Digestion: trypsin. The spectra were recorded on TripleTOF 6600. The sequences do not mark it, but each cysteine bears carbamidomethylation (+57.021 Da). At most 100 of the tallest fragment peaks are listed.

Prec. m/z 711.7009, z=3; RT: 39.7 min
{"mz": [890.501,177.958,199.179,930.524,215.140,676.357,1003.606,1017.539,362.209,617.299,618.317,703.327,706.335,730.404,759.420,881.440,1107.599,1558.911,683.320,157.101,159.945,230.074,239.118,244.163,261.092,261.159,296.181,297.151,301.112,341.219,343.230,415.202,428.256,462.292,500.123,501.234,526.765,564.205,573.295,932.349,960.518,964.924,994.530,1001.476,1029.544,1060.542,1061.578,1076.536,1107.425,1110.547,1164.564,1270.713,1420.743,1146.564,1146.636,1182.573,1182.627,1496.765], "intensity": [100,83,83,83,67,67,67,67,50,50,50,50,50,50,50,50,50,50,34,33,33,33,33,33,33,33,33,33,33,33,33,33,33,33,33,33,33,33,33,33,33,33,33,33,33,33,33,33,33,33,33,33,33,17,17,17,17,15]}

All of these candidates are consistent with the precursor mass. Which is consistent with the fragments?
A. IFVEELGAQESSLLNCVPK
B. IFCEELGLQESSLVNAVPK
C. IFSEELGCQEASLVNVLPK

A.

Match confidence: near certain
Peak identities: y2 (244.163), b2 (261.159), y3 (343.230), y5 (617.299), b5 (618.317), y6 (730.404), y8 (930.524), y9 (1017.539), y10 (1146.564)